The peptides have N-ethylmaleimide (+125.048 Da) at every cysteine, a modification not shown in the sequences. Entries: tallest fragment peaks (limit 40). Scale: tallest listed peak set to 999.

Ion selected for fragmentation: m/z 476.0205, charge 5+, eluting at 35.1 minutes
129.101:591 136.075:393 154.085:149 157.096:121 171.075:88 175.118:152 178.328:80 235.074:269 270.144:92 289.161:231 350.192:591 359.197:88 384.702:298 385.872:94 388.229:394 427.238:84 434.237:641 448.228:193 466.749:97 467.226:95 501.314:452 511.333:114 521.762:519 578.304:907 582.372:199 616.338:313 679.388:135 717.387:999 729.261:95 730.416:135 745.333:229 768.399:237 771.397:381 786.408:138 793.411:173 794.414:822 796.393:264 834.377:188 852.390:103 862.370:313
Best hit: ESYDM(+15.99)HASNGILFNHESPRR - weak
Assigned peaks:
129.101 591 none
136.075 393 immonium Y
154.085 149 none
157.096 121 none
171.075 88 none
175.118 152 y1
178.328 80 none
235.074 269 none
270.144 92 none
289.161 231 none
350.192 591 none
359.197 88 none
384.702 298 none
385.872 94 y9 3+
388.229 394 none
427.238 84 none
434.237 641 none
448.228 193 y7 2+
466.749 97 none
467.226 95 none
501.314 452 none
511.333 114 none
521.762 519 y8 2+
578.304 907 y9 2+
582.372 199 none
616.338 313 none
679.388 135 none
717.387 999 none
729.261 95 none
730.416 135 none
745.333 229 none
768.399 237 none
771.397 381 none
786.408 138 none
793.411 173 none
794.414 822 none
796.393 264 none
834.377 188 none
852.390 103 none
862.370 313 none

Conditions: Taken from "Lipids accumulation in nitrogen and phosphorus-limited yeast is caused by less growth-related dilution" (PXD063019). The study covers Yarrowia lipolytica and Rhodotorula toruloides. Conditions of this sample: strain: IFO0880; material: cells; method: label-free data-dependent acquisition, Orbitrap Fusion Lumos. For digestion, trypsin was used. Which fragmentation method? HCD.